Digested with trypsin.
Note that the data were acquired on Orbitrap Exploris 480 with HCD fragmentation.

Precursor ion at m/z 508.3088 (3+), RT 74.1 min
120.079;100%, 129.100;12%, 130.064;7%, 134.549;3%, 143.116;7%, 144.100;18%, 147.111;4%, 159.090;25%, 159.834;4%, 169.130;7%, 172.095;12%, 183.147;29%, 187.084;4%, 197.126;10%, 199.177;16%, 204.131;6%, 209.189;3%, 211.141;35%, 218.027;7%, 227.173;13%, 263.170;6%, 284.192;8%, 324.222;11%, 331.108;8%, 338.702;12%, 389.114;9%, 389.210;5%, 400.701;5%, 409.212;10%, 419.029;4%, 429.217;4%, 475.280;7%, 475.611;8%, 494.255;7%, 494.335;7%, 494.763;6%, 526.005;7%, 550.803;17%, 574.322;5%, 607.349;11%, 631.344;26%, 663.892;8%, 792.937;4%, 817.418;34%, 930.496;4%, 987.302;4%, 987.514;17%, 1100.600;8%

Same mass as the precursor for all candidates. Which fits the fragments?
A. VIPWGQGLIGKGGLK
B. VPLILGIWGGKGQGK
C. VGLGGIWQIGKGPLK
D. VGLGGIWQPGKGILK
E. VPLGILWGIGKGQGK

Answer: B
b and y ions that find a matching peak: 2 for A, 11 for B, 1 for C, 1 for D and 7 for E.

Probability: 99%
Fragment matches: 129.100 is y(1)-H2O | 147.111 is y(1) | 159.090 is immonium W | 169.130 is a(2) | 197.126 is b(2) | 204.131 is y(2) | 284.192 is int(ILG) | 324.222 is int(PLI) | 389.210 is y(4) | 400.701 is y(8)-NH3(2+) | 409.212 is y(8)(2+) | 429.217 is int(WGGK) | 475.280 is y(14)(3+) | 475.611 is y(14)(3+)+i | 550.803 is y(11)(2+) | 574.322 is y(6) | 607.349 is y(12)(2+) | 631.344 is y(7) | 663.892 is y(13)(2+) | 817.418 is y(8) | 930.496 is y(9) | 987.514 is y(10) | 1100.600 is y(11)